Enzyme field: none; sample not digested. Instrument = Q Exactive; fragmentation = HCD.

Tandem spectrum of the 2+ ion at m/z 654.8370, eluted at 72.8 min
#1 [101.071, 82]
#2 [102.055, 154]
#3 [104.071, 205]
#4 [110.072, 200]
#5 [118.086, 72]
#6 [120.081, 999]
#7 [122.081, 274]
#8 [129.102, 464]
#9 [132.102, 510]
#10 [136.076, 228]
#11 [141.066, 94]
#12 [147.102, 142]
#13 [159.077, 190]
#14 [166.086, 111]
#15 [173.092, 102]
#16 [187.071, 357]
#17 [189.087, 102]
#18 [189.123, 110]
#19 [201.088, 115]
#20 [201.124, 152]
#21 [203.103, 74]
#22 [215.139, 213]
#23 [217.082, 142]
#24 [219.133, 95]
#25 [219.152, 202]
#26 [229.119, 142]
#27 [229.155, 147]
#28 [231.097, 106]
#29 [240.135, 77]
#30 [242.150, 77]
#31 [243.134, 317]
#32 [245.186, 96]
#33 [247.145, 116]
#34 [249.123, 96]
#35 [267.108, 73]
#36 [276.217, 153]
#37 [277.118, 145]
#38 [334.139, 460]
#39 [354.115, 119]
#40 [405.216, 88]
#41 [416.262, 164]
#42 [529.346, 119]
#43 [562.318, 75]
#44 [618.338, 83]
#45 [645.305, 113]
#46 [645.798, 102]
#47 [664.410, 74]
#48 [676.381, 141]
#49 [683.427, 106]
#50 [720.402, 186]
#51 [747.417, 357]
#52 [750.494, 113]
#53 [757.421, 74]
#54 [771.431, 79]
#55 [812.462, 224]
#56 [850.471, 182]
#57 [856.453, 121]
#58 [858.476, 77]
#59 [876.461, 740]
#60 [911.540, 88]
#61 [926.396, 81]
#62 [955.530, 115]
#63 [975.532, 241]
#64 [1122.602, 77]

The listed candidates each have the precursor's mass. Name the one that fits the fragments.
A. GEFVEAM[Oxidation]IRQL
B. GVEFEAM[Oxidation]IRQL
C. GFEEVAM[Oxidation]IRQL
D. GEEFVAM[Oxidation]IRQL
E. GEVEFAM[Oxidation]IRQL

Answer: A
How many b and y ions does each candidate match? 10 for A, 6 for B, 7 for C, 7 for D and 7 for E.

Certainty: 99%
Marked peaks: immonium Q = 101.071 | immonium E = 102.055 | immonium F = 120.081 | y1 = 132.102 | a2 = 159.077 | internal-EA-CO = 173.092 | b2 = 187.071 | internal-EA = 201.088 | internal-VE-CO = 201.124 | internal-VE = 229.119 | y2-H2O = 242.150 | y2-NH3 = 243.134 | internal-FV = 247.145 | internal-EF-CO = 249.123 | internal-EF = 277.118 | b3 = 334.139 | y3 = 416.262 | y4 = 529.346 | y5 = 676.381 | y6 = 747.417 | y7-CH4SO = 812.462 | y7 = 876.461 | y8 = 975.532 | y9 = 1122.602